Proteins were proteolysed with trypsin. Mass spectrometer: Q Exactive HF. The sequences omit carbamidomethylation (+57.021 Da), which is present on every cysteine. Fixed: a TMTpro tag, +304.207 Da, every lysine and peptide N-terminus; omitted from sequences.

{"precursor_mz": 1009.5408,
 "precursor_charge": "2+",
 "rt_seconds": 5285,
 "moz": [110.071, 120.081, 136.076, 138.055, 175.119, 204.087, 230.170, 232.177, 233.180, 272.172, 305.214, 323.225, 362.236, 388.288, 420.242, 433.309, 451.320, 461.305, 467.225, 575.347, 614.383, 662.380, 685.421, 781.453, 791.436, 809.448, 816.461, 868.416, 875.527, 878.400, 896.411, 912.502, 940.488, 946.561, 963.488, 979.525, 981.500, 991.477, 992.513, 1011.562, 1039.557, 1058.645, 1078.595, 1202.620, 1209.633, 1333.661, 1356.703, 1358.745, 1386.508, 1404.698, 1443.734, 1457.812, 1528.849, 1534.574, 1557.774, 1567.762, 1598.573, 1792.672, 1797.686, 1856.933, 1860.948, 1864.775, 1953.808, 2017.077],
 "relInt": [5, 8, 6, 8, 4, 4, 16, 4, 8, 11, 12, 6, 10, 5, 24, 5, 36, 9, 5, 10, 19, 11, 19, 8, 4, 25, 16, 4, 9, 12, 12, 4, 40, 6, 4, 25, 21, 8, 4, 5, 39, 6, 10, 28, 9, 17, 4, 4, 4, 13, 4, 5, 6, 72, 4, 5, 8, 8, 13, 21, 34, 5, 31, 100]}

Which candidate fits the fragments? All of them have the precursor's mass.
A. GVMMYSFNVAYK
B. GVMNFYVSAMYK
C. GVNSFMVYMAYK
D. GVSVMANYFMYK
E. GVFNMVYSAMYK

C; GVNSFMVYMAYK. The counts of b and y ions that match are 9 for A, 9 for B, 21 for C, 7 for D and 9 for E.

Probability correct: 0.99
Peak annotations:
ion	m/z
b6	940.49
b7	1039.56
y1	451.32
b8	1202.62
b5	809.45
y5	979.53
y2	614.38
y3	685.42
b9	1333.66
y4	816.46
b10	1404.70
intact tag	305.21
b4	662.38
b1	362.24
y6	1078.60
b3	575.35
b2	461.31
y7	1209.63
a5	781.45
immonium F	120.08
immonium Y	136.08
a7	1011.56
a2	433.31
b11	1567.76
y9	1443.73
b5-H2O	791.44
y8	1356.70
y10	1557.77